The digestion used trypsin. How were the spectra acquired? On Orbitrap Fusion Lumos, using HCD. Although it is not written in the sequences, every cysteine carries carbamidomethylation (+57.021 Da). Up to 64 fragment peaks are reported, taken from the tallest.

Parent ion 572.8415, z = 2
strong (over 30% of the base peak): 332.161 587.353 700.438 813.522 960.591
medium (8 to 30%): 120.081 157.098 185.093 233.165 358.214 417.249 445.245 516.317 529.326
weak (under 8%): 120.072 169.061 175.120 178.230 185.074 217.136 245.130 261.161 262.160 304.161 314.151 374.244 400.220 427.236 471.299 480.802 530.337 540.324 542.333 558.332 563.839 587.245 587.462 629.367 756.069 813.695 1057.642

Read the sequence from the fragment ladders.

Precursor m/z 572.8415, charge 2+, neutral mass 1143.668 Da.

y ladder, starting at 19.018 for water plus a proton, read from the C-terminus:
y1 175.120: +156.102 = R
y2 304.161: +129.041 = E
y3 417.249: +113.088 = L/I
y4 516.317: +99.068 = V
y5 587.353: +71.036 = A
y6 700.438: +113.085 = L/I
y7 813.522: +113.084 = L/I
y8 960.591: +147.069 = F
y9 1057.642: +97.051 = P
The last y ion falls 87.03 short of MH+, which corresponds to S

b series, N-terminal end first, starting from the mass of a proton (1.007):
b2 185.093: +184.086 = a gap that may be P + S (this step gives no order)
b3 332.161: +147.068 = F
b4 445.245: +113.084 = L/I
b5 558.332: +113.087 = L/I
b6 629.367: +71.035 = A

Peptide match SPFLLAVLER; calc. mass 1143.665 Da. Note that the steps do not separate L from I.

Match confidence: 0.99
Peaks accounted for: 700.438 = y6; 587.353 = y5; 813.522 = y7; 960.591 = y8; 332.161 = b3; 516.317 = y4; 417.249 = y3; 157.098 = a2; 445.245 = b4; 120.081 = immonium F; 185.093 = b2; 529.326 = y9 2+; 358.214 = internal PFL; 233.165 = internal FL-CO; 558.332 = b5; 245.130 = internal PF; 314.151 = b3-H2O; 175.120 = y1; 304.161 = y2; 217.136 = internal PF-CO; 261.161 = internal FL; 629.367 = b6; 530.337 = a5; 427.236 = b4-H2O; 471.299 = internal PFLL; 400.220 = y3-NH3; 563.839 = p-H2O 2+; 540.324 = b5-H2O; 1057.642 = y9; 480.802 = y8 2+; 542.333 = internal PFLLA; 374.244 = internal FLL